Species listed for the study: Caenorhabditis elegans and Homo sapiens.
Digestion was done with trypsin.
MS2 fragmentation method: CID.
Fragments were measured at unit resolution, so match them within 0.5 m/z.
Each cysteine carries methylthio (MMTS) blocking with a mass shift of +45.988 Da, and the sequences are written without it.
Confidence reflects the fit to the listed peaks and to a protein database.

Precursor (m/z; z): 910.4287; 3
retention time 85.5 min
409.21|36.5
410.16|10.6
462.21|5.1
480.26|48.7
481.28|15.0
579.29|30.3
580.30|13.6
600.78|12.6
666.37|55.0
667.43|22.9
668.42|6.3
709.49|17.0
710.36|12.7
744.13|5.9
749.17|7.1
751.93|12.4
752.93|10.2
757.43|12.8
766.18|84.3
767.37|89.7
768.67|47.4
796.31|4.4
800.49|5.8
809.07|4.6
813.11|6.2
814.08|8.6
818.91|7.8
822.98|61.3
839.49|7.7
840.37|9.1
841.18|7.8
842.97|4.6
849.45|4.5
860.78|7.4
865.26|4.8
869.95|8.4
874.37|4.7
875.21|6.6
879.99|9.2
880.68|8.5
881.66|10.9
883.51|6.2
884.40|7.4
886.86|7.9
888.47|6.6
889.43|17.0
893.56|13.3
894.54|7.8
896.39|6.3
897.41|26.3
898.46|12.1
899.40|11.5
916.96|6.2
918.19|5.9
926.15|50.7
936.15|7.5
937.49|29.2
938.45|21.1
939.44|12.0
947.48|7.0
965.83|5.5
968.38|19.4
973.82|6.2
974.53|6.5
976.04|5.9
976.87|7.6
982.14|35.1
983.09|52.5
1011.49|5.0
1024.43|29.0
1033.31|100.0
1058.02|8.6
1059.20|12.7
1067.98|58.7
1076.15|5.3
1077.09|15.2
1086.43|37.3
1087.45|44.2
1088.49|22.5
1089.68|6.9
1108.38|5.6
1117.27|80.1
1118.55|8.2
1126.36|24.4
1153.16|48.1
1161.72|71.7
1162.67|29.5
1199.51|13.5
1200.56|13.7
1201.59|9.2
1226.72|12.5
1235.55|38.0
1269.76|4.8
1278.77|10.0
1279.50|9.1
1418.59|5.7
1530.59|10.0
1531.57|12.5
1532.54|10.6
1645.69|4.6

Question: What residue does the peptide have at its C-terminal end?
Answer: It is arginine (R).

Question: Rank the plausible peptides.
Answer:
1) ADQELLMYSHDNIICGITSVAFSR, 99%

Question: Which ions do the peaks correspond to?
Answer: [(409.21, "y3+"), (410.16, "y3+ iso1"), (462.21, "y4-H2O+"), (480.26, "y4+"), (481.28, "y4+ iso1"), (579.29, "y5+"), (580.30, "y5+ iso1"), (666.37, "y6+"), (667.43, "y6+ iso1"), (709.49, "b12++"), (766.18, "b13++"), (767.37, "y7+"), (840.37, "y15++"), (874.37, "y16-H2O++"), (883.51, "y16++"), (937.49, "y9+"), (938.45, "y9+ iso1"), (947.48, "b8-NH3+"), (982.14, "b17++"), (1076.15, "b19++"), (1086.43, "y10+"), (1087.45, "y19++"), (1199.51, "y11+"), (1530.59, "b13+")]

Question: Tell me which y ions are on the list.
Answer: y3, y4, y5, y6, y7, y9, y10, y11, y15, y16 and y19.